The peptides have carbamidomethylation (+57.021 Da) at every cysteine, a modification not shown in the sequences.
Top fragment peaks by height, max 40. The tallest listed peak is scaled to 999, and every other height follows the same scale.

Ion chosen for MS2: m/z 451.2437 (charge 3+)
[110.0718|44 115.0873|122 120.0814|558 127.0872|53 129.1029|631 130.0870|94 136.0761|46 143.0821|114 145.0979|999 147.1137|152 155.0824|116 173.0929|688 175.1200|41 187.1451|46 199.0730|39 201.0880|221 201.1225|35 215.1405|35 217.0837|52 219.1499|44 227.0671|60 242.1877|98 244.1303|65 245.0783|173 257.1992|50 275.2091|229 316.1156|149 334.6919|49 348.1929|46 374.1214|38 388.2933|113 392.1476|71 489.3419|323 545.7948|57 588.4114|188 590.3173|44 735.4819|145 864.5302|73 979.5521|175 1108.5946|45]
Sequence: TAAEN[Deamidated]EFVTLKK (high, 99%)
Mods: deamidation on N5
Molecular formula: C60H98N14O21
Calculated mass: 1350.7031 Da
Precursor mass error: +4.6 ppm
Matched intensity: 95%
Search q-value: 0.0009
Precursor neutral mass: 1350.709 Da
Order taken from the database: T1-A2
Peaks accounted for: 115.0873 is int AA-CO; 120.0814 is immonium F; 129.1029 is y1-H2O; 130.0870 is y1-NH3; 143.0821 is int AA; 145.0979 is a2; 147.1137 is y1; 155.0824 is b2-H2O; 173.0929 is b2; 187.1451 is int TL-CO; 201.0880 is int AE; 201.1225 is int VT; 215.1405 is int TL; 217.0837 is int EN[Deamidated]-CO; 227.0671 is int EN[Deamidated]-H2O; 242.1877 is int LK; 244.1303 is b3; 245.0783 is int EN[Deamidated]; 257.1992 is y2-H2O; 275.2091 is y2; 316.1156 is int AEN[Deamidated]; 348.1929 is int FVT; 374.1214 is int EN[Deamidated]E; 388.2933 is y3; 392.1476 is int N[Deamidated]EF; 489.3419 is y4; 545.7948 is y9-H2O++; 588.4114 is y5; 590.3173 is y10++; 735.4819 is y6; 864.5302 is y7; 979.5521 is y8; 1108.5946 is y9

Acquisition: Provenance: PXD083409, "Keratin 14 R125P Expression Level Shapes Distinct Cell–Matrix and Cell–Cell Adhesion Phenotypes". organism=Homo sapiens. Experimental condition: material: integrin adhesion complexes from keratinocytes; time: 72 h culture; extract: DTBP-crosslinked integrin adhesion complex isolation, in-gel trypsin digestion. The sample was digested using trypsin. Instrument used: Q Exactive HF.